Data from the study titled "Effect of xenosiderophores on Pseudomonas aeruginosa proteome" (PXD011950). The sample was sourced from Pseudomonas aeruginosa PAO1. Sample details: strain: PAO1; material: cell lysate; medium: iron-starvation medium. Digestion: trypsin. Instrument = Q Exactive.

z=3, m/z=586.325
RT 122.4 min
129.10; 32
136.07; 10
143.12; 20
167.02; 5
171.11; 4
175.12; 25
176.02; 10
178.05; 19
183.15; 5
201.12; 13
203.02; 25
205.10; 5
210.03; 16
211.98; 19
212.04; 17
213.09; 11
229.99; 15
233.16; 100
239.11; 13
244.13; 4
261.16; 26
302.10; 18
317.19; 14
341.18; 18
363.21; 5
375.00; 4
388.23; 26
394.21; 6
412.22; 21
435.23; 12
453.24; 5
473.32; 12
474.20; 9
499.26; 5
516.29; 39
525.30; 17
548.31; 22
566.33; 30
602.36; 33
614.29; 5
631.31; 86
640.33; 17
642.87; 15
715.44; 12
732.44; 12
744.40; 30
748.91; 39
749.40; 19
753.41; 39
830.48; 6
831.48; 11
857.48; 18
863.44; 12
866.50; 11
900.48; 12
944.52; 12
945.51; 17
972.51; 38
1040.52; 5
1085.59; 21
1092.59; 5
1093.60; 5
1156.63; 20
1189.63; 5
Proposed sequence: FLPDKAIDLIDQAAAR - 0.70; else FLPDKAIDLLDQAAAR - 0.30
Neutral mass: 1755.953 Da
Ions assigned, taking the likeliest candidate: 233.16 a2, 631.31 y6, 748.91 y14^2, 516.29 y5, 972.51 y9, 744.40 y7, 388.23 y4, 261.16 b2, 175.12 y1, 1085.59 y10, 412.22 int. PDKA, 1156.63 y11, 341.18 int. PDK, 857.48 y8, 640.33 int. PDKAID, 525.30 int. PDKAI, 642.87 y12^2, 317.19 y3, 900.48 b8, 213.09 int. PD, 499.26 y5-NH3, 614.29 y6-NH3, 244.13 int. DK